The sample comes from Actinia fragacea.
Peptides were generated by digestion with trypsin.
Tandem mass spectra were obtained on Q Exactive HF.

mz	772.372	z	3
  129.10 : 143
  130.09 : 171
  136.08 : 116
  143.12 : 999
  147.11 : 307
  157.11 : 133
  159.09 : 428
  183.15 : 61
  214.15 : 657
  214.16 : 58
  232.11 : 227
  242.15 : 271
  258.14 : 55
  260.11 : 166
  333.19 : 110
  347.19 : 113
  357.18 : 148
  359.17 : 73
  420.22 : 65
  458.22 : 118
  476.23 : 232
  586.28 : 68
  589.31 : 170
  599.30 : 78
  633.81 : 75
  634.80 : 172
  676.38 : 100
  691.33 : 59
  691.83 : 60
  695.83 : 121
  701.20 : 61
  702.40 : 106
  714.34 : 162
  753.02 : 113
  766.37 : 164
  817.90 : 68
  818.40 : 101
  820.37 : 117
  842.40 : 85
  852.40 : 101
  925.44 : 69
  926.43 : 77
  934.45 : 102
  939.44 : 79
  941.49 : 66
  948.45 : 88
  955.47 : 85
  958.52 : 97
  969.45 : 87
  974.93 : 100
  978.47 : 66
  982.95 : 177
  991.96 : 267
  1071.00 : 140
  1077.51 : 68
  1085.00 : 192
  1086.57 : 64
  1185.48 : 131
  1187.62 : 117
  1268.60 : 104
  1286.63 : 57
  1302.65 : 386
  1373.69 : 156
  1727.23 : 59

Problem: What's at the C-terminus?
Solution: Lysine, K.

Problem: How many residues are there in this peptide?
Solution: Number of residues: 21.

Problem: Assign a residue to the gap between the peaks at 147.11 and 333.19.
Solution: The residue mass of tryptophan (W) is 186.08, which matches the gap of 186.08.

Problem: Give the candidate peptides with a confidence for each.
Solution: RPLPPDEEDRGGAPFSSSSWK
Match confidence: 99%

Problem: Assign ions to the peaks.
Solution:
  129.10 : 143 y1-H2O
  130.09 : 171 y1-NH3
  136.08 : 116 ?
  143.12 : 999 ?
  147.11 : 307 y1
  157.11 : 133 ?
  159.09 : 428 imm(W)
  183.15 : 61 ?
  214.15 : 657 ?
  214.16 : 58 ?
  232.11 : 227 ?
  242.15 : 271 ?
  258.14 : 55 ?
  260.11 : 166 ?
  333.19 : 110 y2
  347.19 : 113 ?
  357.18 : 148 ?
  359.17 : 73 ?
  420.22 : 65 y3
  458.22 : 118 ?
  476.23 : 232 ?
  586.28 : 68 ?
  589.31 : 170 ?
  599.30 : 78 ?
  633.81 : 75 y12++
  634.80 : 172 ?
  676.38 : 100 b6
  691.33 : 59 y13++
  691.83 : 60 y13++ M+1
  695.83 : 121 b13++
  701.20 : 61 ?
  702.40 : 106 ?
  714.34 : 162 ?
  753.02 : 113 ?
  766.37 : 164 precursor-H2O+++
  817.90 : 68 b15++
  818.40 : 101 b15++ M+1
  820.37 : 117 y15++
  842.40 : 85 ?
  852.40 : 101 b16-H2O++
  925.44 : 69 y8
  926.43 : 77 ?
  934.45 : 102 b8
  939.44 : 79 b18-H2O++
  941.49 : 66 ?
  948.45 : 88 b18++
  955.47 : 85 ?
  958.52 : 97 ?
  969.45 : 87 ?
  974.93 : 100 y18++
  978.47 : 66 y9-H2O
  982.95 : 177 b19-H2O++
  991.96 : 267 b19++
  1071.00 : 140 y20-H2O++
  1077.51 : 68 ?
  1085.00 : 192 b20++
  1086.57 : 64 ?
  1185.48 : 131 ?
  1187.62 : 117 ?
  1268.60 : 104 ?
  1286.63 : 57 ?
  1302.65 : 386 ?
  1373.69 : 156 ?
  1727.23 : 59 ?

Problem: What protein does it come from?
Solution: Tight junction protein ZO-1-like isoform X1 (LOC116307187, A0A6P8J083, Actinia tenebrosa), residues 553 to 573.

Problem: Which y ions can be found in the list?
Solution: y1, y2, y3, y8, y12, y13, y15 and y18.

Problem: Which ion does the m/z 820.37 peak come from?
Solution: m/z 820.37 is assigned as y15++, that is, the last 15 residues (EEDRGGAPFSSSSWK), charge 2+.